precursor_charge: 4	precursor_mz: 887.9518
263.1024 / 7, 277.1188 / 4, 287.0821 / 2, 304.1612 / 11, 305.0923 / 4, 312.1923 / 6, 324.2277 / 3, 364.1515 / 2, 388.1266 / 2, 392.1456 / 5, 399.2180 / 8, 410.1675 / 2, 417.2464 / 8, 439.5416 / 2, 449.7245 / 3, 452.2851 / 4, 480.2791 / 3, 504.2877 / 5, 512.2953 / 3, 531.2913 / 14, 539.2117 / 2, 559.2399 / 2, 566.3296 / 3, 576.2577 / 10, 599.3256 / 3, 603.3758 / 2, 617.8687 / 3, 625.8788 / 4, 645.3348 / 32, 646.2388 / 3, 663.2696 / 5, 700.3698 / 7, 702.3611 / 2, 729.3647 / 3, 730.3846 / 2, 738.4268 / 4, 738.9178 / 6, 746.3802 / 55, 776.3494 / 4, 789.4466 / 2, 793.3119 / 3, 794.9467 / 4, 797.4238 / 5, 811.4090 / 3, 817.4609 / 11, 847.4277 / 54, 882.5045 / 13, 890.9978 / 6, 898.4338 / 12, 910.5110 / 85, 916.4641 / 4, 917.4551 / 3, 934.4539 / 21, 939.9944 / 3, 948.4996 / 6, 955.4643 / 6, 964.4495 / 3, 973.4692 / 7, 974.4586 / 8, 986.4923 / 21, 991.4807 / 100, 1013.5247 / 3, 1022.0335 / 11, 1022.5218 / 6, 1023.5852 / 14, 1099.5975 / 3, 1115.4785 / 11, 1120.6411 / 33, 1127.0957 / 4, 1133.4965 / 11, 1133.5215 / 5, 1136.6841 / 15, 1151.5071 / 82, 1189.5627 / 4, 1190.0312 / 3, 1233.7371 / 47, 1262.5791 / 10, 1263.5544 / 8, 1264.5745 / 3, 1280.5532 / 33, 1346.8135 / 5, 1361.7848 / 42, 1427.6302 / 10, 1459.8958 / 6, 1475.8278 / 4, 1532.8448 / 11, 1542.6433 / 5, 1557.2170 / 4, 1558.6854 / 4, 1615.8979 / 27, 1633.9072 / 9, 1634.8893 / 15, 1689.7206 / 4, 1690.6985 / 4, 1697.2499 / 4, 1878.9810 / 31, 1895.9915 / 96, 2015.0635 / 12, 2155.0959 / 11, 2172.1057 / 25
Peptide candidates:
1. LIPITSQNRIPLLQNGTFDFEC[Carbamidomethyl]GSTTNNLER	50%
2. LLPITSQNRIPLLQNGTFDFEC[Carbamidomethyl]GSTTNNLER	50%
These differ only by I and L, which have the same mass.
Precursor neutral mass: 3547.778 Da
Ions assigned (top candidate): 263.1024 int(FD); 277.1188 int(FE); 287.0821 int(C[Carbamidomethyl]GS-H2O); 304.1612 y2; 305.0923 int(C[Carbamidomethyl]GS); 312.1923 int(PIT); 324.2277 b3; 364.1515 int(TFD); 392.1456 int(DFE); 410.1675 int(FDF); 417.2464 y3; 452.2851 int(PLLQ); 512.2953 b9^2; 531.2913 y4; 539.2117 int(FDFE); 566.3296 int(PLLQN); 576.2577 y10^2; 645.3348 y5; 746.3802 y6; 847.4277 y7; 934.4539 y8; 973.4692 y9-H2O; 974.4586 y9-NH3; 991.4807 y9; 1023.5852 b9; 1133.4965 y10-H2O; 1136.6841 b10; 1151.5071 y10; 1233.7371 b11; 1280.5532 y11; 1346.8135 b12; 1427.6302 y12; 1459.8958 b13; 1542.6433 y13; 1689.7206 y14

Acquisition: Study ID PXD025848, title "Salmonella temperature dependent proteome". The biological material was derived from Salmonella enterica subsp. enterica serovar Typhimurium str. 14028S. Recorded for this sample: strain: 14028s (NCTC 12023); genotype: wild type; material: whole cell lysate; treatment: growth temperature 20 °C; medium: LB medium. Digestion enzyme: trypsin. The instrument in this experiment was Q Exactive.